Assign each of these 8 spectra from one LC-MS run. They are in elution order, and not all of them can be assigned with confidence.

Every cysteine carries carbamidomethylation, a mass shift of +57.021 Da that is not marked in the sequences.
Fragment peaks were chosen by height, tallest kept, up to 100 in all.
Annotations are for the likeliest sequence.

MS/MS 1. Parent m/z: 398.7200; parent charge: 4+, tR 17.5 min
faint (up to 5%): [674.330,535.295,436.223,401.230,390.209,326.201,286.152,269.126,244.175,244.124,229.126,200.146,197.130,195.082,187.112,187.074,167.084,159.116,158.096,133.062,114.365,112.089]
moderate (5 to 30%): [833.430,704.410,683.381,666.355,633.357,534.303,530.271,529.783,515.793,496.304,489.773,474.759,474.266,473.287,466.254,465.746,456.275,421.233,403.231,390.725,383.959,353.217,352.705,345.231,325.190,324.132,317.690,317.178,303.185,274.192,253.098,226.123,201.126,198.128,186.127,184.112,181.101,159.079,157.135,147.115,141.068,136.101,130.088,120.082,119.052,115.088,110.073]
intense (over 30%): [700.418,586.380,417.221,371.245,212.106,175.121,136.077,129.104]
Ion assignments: 175.121 [y_1] | 274.192 [y_2] | 371.245 [y_3] | 186.127 [y_3 2+] | 534.303 [y_4] | 286.152 [b_2] | 633.357 [b_5] | 317.178 [b_5 2+] | 352.705 [b_6 2+] | 833.430 [b_7] | 417.221 [b_7 2+] | 465.746 [b_8 2+] | 529.783 [b_9 2+] | 158.096 [y_1-NH3] | 436.223 [y_7-NH3 2+] | 269.126 [b_2-NH3] | 197.130 [internal-PV] | 226.123 [internal-PQ] | 110.073 [imm(H)] | 112.089 [imm(R-NH3)] | 136.077 [imm(Y)]
Peptide candidates:
1) ERPIHAEPQYPVR (0.99)
Chemical formula: C71H110N22O20
Intensity explained: 46%

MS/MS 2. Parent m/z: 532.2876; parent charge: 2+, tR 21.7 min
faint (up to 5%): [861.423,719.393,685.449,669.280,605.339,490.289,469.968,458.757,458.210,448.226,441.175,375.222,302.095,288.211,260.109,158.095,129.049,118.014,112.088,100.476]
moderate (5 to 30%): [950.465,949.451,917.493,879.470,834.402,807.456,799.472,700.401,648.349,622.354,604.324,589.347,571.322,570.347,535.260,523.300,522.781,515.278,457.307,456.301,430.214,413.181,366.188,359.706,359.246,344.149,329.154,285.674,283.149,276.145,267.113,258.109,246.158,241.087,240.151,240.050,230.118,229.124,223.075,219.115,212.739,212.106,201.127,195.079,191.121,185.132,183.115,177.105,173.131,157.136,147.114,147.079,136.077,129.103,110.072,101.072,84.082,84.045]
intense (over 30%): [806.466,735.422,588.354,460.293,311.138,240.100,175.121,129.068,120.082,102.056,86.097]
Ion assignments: 175.121 [y_1] | 246.158 [y_2] | 359.246 [y_3] | 460.293 [y_4] | 588.354 [y_5] | 735.422 [y_6] | 806.466 [y_7] | 258.109 [b_2] | 329.154 [b_3] | 158.095 [y_1-NH3] | 570.347 [y_5-H2O] | 571.322 [y_5-NH3] | 285.674 [y_5-H2O 2+] | 359.706 [y_6-NH3 2+] | 917.493 [y_8-NH3] | 458.757 [y_8-H2O 2+] | 240.100 [b_2-H2O] | 241.087 [b_2-NH3] | 311.138 [b_3-H2O] | 458.210 [b_4-H2O] | 102.056 [a_1] | 230.118 [a_2] | 157.136 [internal-IA-CO] | 185.132 [internal-IA] | 191.121 [internal-AF-CO] | 219.115 [internal-AF] | 448.226 [internal-AFQT] | 84.045 [imm(E-H2O)] | 86.097 [imm(L/I)] | 101.072 [imm(Q)] | 112.088 [imm(R-NH3)] | 120.082 [imm(F)]
Peptide candidates:
1) EQAFQTIAR (0.99)
Chemical formula: C46H74N14O15
Intensity explained: 64%

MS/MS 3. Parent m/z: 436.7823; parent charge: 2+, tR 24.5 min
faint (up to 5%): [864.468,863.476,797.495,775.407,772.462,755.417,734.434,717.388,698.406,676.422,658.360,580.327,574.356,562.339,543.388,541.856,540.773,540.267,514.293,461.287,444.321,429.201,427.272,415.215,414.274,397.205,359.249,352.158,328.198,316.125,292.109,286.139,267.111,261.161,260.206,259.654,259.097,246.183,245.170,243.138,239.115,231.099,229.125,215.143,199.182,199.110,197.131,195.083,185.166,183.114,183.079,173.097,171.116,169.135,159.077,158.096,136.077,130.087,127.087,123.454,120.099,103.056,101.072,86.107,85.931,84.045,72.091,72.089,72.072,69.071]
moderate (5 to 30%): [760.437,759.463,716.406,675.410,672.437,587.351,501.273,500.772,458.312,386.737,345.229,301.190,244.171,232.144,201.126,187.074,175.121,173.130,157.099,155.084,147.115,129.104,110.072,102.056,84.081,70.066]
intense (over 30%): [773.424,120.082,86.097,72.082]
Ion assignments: 147.115 [y_1] | 246.183 [y_2] | 444.321 [y_4] | 543.388 [y_5] | 672.437 [y_6] | 759.463 [y_7] | 201.126 [b_2] | 129.104 [y_1-H2O] | 130.087 [y_1-NH3] | 183.114 [b_2-H2O] | 173.130 [a_2] | 72.082 [imm(V)] | 84.045 [imm(E-H2O)] | 84.081 [imm(K-NH3)] | 86.097 [imm(L/I)] | 102.056 [imm(E)]
Peptide candidates:
1) ISEVVVVK (0.85)
Chemical formula: C40H73N9O12
Intensity explained: 39%

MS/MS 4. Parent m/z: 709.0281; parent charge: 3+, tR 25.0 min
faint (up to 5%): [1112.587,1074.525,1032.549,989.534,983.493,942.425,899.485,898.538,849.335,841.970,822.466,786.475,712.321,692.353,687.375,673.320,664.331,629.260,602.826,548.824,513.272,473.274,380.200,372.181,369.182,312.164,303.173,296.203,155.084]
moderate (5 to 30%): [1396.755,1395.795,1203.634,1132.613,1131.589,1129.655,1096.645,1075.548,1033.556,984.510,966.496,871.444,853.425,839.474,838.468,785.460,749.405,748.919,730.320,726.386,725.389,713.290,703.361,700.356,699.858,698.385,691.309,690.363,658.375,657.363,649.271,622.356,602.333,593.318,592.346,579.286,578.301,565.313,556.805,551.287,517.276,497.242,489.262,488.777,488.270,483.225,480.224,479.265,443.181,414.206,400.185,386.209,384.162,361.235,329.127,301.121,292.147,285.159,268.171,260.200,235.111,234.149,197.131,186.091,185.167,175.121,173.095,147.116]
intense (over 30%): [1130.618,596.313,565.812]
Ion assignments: 147.116 [y_1] | 234.149 [y_2] | 473.274 [y_5] | 657.363 [y_7] | 785.460 [y_8] | 898.538 [y_9] | 1096.645 [y_11] | 548.824 [y_11 2+] | 592.346 [y_12 2+] | 698.385 [y_14 2+] | 748.919 [y_15 2+] | 329.127 [b_3] | 443.181 [b_4] | 629.260 [b_5] | 713.290 [b_6-NH3] | 703.361 [precursor-NH3 3+]
Peptide candidates:
1) CPANWTPDSPTIKPSPAASK (0.90)
Chemical formula: C93H145N25O30S
Intensity explained: 16%

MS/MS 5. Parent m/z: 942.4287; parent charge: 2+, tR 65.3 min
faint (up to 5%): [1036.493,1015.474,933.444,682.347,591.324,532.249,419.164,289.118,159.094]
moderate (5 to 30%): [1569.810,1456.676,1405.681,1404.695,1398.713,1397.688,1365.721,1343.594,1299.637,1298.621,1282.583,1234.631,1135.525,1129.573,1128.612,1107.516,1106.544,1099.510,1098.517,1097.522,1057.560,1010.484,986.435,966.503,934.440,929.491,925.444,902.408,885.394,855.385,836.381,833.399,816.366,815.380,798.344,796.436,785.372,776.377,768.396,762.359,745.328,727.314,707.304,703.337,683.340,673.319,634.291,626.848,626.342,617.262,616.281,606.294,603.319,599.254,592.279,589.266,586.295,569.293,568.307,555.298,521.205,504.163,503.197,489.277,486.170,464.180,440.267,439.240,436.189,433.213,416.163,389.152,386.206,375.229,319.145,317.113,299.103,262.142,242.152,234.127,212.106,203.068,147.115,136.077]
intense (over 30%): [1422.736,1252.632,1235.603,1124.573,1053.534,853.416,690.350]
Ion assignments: 147.115 [y_1] | 855.385 [y_7] | 986.435 [y_8] | 1099.510 [y_9] | 1343.594 [y_11] | 1456.676 [y_12] | 212.106 [b_2] | 136.077 [imm(Y)]
Peptide candidates:
1) NPSELDELMSEEAYEK (0.60)

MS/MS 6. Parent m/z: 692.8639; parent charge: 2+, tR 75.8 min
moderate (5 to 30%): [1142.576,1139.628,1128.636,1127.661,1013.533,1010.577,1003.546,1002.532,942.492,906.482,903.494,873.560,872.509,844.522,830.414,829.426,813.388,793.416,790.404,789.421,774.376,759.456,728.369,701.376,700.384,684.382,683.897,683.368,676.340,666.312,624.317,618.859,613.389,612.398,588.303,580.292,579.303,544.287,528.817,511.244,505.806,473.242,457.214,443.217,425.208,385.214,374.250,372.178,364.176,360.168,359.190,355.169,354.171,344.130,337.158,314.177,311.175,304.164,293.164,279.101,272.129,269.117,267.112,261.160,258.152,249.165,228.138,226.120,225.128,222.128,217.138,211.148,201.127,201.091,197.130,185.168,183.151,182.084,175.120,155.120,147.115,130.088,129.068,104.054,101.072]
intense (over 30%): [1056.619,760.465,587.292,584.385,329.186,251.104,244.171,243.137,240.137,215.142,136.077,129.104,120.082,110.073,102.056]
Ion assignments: 147.115 [y_1] | 244.171 [y_2] | 359.190 [y_3] | 587.292 [y_5] | 700.384 [y_6] | 829.426 [y_7] | 942.492 [y_8] | 1013.533 [y_9] | 1142.576 [y_10] | 243.137 [b_2] | 372.178 [b_3] | 443.217 [b_4] | 129.104 [y_1-H2O] | 130.088 [y_1-NH3] | 225.128 [b_2-H2O] | 354.171 [b_3-H2O] | 425.208 [b_4-H2O] | 102.056 [a_1] | 215.142 [a_2] | 104.054 [imm(M)]
Peptide candidates:
1) EIEAIELPMDPK (0.99)
Chemical formula: C61H101N13O21S
Intensity explained: 30%

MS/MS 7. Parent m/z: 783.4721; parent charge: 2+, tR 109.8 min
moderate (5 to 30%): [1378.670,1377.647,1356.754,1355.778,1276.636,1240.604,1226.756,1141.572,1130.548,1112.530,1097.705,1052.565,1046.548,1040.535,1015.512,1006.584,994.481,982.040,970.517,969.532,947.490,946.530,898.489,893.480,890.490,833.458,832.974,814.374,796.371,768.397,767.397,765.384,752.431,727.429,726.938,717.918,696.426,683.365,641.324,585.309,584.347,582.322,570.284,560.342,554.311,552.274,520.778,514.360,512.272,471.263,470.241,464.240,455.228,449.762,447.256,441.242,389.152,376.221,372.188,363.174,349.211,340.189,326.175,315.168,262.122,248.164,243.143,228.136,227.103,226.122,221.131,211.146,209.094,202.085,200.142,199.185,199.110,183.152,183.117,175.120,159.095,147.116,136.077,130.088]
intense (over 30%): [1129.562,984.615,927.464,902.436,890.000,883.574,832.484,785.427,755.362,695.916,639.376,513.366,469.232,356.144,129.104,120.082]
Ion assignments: 147.116 [y_1] | 376.221 [y_3] | 447.256 [y_4] | 560.342 [y_5] | 883.574 [y_8] | 984.615 [y_9] | 1097.705 [y_10] | 1226.756 [y_11] | 1355.778 [y_12] | 726.938 [y_13 2+] | 211.146 [b_2] | 340.189 [b_3] | 469.232 [b_4] | 582.322 [b_5] | 683.365 [b_6] | 1006.584 [b_9] | 129.104 [y_1-H2O] | 130.088 [y_1-NH3] | 717.918 [y_13-H2O 2+] | 183.152 [a_2]
Peptide candidates:
1) LPEELTPLILATQK (0.99)
Chemical formula: C72H124N16O22
Intensity explained: 23%

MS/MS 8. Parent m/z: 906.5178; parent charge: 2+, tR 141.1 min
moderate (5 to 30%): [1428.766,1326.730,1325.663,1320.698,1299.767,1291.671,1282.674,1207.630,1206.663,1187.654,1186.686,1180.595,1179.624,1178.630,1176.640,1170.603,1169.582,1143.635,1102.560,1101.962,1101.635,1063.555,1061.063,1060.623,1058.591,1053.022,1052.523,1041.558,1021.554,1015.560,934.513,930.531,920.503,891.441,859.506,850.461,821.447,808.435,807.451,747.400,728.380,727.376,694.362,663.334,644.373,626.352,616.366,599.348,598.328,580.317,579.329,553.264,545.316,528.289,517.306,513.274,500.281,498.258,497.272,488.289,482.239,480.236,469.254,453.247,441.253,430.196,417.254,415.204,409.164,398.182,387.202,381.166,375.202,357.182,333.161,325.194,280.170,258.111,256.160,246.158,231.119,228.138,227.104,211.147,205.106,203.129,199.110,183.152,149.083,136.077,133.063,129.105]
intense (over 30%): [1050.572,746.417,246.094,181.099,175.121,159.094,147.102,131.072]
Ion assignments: 175.121 [y_1] | 246.158 [y_2] | 375.202 [y_3] | 488.289 [y_4] | 746.417 [y_6] | 859.506 [y_7] | 930.531 [y_8] | 1058.591 [y_9] | 1186.686 [y_10] | 1299.767 [y_11] | 1428.766 [y_12] | 513.274 [b_5] | 626.352 [b_6] | 357.182 [y_3-H2O] | 1041.558 [y_9-NH3] | 129.105 [a_2]
Peptide candidates:
1) GVVQELQQAISK[+43.0058]LEAR (0.40)

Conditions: Sample organism: Homo sapiens. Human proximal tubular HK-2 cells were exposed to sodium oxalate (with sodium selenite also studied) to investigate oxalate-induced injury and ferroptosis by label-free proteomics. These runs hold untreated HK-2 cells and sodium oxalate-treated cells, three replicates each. Experimental condition: strain: HK-2; material: cells; treatment: sodium oxalate. Digestion enzyme: trypsin. Acquired on Q Exactive with HCD.